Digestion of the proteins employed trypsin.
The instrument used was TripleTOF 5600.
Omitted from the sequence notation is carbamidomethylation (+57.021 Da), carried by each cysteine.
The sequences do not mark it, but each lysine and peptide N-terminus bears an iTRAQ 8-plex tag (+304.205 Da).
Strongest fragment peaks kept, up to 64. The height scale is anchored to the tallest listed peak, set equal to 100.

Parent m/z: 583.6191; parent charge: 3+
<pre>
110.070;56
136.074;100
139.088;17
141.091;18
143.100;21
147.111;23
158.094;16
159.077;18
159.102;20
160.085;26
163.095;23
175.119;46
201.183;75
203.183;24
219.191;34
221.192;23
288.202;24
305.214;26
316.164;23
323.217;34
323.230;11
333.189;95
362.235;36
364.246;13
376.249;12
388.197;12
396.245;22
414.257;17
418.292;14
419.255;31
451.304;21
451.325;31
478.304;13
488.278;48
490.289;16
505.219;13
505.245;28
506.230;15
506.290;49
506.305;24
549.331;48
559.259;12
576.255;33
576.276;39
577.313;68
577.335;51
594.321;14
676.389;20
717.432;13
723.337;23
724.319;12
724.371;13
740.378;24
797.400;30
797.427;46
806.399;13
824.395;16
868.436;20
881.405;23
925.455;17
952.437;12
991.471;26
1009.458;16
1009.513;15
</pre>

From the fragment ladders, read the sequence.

The precursor sits at m/z 583.6191 with charge 3+, so the neutral mass is 1747.835 Da.

Beginning at water plus a proton (19.018), read the y ions from the C-terminus:
y1 175.119: +156.101 = R
y3 333.189: +158.070 = possibly A + S, or G + T
y5 505.245: +172.056 = possibly D + G
y6 576.276: +71.031 = A
y7 723.337: +147.061 = F
y8 824.395: +101.058 = T
y9 881.405: +57.010 = G
y10 952.437: +71.032 = A
y11 1009.458: +57.021 = G
Final y -> MH+: 739.38 = a stretch of undetermined residues

b series, read from the N-terminus, starting from a proton (1.007):
b1 362.235: +361.228 = G with the terminal +304.21
b2 419.255: +57.020 = G
b3 506.290: +87.035 = S
b4 577.335: +71.045 = A
b6 797.400: +220.065 = possibly G + Y
b7 868.436: +71.036 = A
b8 925.455: +57.019 = G

The complement of y 1009.458 lies 163.06 from b 577.335: Y

From these steps alone: GGSAYGAGTFA{172.056}{158.070}R.

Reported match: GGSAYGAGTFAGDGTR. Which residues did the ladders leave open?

GD weighs 172.048, for the gap of 172.056.
GT weighs 158.069, for the gap of 158.070.
The whole peptide comes to 1747.843 Da, against 1747.835 measured.

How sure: high, 99%
What each peak is: [(136.074, "Y immonium"), (333.189, "y3"), (577.335, "b4"), (506.290, "b3"), (549.331, "a4"), (488.278, "b3-H2O"), (175.119, "y1"), (576.276, "y6"), (362.235, "b1"), (419.255, "b2"), (797.400, "b6"), (505.245, "y5"), (305.214, "tag ion"), (991.471, "y11-H2O"), (740.378, "b5"), (316.164, "y3-NH3"), (881.405, "y9"), (723.337, "y7"), (868.436, "b7"), (159.077, "internal SA"), (925.455, "b8"), (158.094, "y1-NH3"), (824.395, "y8"), (1009.458, "y11"), (952.437, "y10")]